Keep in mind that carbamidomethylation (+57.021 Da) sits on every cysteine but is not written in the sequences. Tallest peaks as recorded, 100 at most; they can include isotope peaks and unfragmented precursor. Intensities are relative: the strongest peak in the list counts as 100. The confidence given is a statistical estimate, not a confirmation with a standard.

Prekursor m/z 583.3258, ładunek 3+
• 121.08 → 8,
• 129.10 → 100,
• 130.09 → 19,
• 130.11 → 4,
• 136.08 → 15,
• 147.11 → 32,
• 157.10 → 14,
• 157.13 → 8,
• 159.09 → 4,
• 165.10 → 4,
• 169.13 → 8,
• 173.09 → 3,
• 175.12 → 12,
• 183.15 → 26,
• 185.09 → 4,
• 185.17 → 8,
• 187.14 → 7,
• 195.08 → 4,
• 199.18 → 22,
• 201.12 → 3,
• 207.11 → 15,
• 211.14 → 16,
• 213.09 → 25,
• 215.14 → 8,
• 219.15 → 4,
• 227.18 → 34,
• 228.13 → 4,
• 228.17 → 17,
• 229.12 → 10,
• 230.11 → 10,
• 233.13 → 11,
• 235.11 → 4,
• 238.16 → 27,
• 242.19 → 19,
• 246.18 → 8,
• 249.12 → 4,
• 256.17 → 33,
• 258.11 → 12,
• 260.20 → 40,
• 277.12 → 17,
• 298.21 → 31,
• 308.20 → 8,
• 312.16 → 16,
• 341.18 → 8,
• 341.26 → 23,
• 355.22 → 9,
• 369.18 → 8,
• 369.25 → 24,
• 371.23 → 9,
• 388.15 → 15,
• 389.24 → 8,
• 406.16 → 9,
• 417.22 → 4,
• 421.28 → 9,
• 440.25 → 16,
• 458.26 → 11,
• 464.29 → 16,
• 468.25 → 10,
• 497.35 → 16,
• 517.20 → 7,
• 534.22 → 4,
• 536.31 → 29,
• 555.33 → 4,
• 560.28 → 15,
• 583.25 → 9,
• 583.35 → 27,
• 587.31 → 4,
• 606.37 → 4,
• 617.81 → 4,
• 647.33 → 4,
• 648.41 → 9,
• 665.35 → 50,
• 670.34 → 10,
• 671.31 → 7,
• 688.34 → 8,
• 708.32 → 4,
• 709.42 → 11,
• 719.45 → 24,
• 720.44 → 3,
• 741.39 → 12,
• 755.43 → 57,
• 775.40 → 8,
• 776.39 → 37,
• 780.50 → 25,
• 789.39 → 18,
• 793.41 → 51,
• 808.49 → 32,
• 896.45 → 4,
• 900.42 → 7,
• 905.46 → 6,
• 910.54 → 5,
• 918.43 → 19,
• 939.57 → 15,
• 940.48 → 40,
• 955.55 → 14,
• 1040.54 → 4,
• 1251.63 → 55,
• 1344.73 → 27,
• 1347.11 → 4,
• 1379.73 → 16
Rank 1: [+27.9949]-KVLKPDVFQEFELK
Chance of being right: 85%
Could also be: something else [15%]
Theoretical neutral mass: 1746.9556 Da; Explained intensity: 58%; Protein: NADH-cytochrome b5 reductase (SMACR_08879, A0A8S9A0G8); Residues: 56-69; Protein's organism: Sordaria macrospora; Order not fixed by the main ion series: P5-D6
Assigned peaks: 129.10: a1, 130.09: y1-NH3, 130.11: a1+i, 147.11: y1, 157.10: b1, 185.09: int PD-CO, 213.09: int PD, 228.17: a2, 230.11: int QE-CO, 238.16: b2-H2O, 242.19: y2-H2O, 249.12: int EF-CO, 256.17: b2, 258.11: int QE, 260.20: y2, 277.12: int EF, 312.16: int PDV, 341.18: int KPD, 341.26: a3, 355.22: b6²⁺, 369.25: b3, 371.23: y3-H2O, 388.15: int EFE-H2O, 389.24: y3, 406.16: int EFE, 440.25: int KPDV, 497.35: b4, 536.31: y4, 617.81: y10-NH3²⁺, 665.35: y5, 709.42: b6, 775.40: y6-H2O, 776.39: y6-NH3, 780.50: a7, 793.41: y6, 808.49: b7, 940.48: y7, 955.55: b8, 1251.63: y10, 1379.73: y11

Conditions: This sample is of Sordaria macrospora origin. The sample: material: mycelium; medium: biomalt maize medium (BMM), liquid; time: 3 days growth; extract: anti-TagRFP-T pulldown, in-gel tryptic digest. Enzymatic digestion was performed using trypsin. These spectra were measured on Q Exactive HF. These are deconvoluted peaks, so an ion of higher charge, the precursor included, can appear at its 1+ m/z.